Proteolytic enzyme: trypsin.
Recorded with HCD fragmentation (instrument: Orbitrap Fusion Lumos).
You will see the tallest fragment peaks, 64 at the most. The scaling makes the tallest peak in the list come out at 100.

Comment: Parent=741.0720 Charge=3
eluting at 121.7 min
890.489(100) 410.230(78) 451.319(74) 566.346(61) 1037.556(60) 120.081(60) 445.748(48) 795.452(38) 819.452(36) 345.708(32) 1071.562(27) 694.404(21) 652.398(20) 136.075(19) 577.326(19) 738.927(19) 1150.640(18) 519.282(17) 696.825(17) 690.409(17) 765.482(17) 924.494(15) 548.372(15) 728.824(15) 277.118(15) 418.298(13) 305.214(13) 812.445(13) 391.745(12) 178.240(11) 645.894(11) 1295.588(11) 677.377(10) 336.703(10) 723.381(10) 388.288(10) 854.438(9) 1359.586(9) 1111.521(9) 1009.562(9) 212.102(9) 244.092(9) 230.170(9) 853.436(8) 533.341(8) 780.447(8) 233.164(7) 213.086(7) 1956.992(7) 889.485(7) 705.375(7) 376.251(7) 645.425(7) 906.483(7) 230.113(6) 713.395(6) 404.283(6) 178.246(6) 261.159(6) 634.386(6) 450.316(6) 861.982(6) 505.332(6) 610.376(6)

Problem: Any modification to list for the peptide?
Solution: Yes, it carries a TMTpro tag on the N-terminus and a TMTpro tag on K14.

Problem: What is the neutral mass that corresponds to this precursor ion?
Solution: 2220.194 Da. Working: subtract the proton mass 1.00728 from the m/z, then multiply by 3.

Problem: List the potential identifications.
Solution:
#1 [+304.2071]-ANSLEAFIFETQDK[+304.2071] - 99%

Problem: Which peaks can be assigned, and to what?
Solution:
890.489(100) [b6] 410.230(78) [?] 451.319(74) [y1] 566.346(61) [y2] 1037.556(60) [b7] 120.081(60) [immonium F] 445.748(48) [?] 795.452(38) [y4] 819.452(36) [b5] 345.708(32) [?] 1071.562(27) [y6] 694.404(21) [y3] 652.398(20) [?] 136.075(19) [?] 577.326(19) [b3] 738.927(19) [?] 1150.640(18) [b8] 519.282(17) [?] 696.825(17) [?] 690.409(17) [b4] 765.482(17) [?] 924.494(15) [y5] 548.372(15) [?] 728.824(15) [?] 277.118(15) [internal FE] 418.298(13) [?] 305.214(13) [intact tag] 812.445(13) [?] 391.745(12) [?] 178.240(11) [?] 645.894(11) [?] 1295.588(11) [?] 677.377(10) [y3-NH3] 336.703(10) [?] 723.381(10) [?] 388.288(10) [?] 854.438(9) [?] 1359.586(9) [?] 1111.521(9) [?] 1009.562(9) [a7] 212.102(9) [internal TQ-H2O] 244.092(9) [internal QD] 230.170(9) [?] 853.436(8) [?] 533.341(8) [?] 780.447(8) [?] 233.164(7) [internal FI-CO] 213.086(7) [?] 1956.992(7) [?] 889.485(7) [?] 705.375(7) [?] 376.251(7) [b1] 645.425(7) [?] 906.483(7) [y5-H2O] 230.113(6) [internal TQ] 713.395(6) [?] 404.283(6) [?] 178.246(6) [?] 261.159(6) [internal FI] 634.386(6) [?] 450.316(6) [?] 861.982(6) [?] 505.332(6) [?] 610.376(6) [?]

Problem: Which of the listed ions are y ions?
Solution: y1, y2, y3, y4, y5 and y6.

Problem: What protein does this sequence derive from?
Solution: Hypoxia up-regulated protein 1 (HYOU1, Q9Y4L1), residues 740 to 753.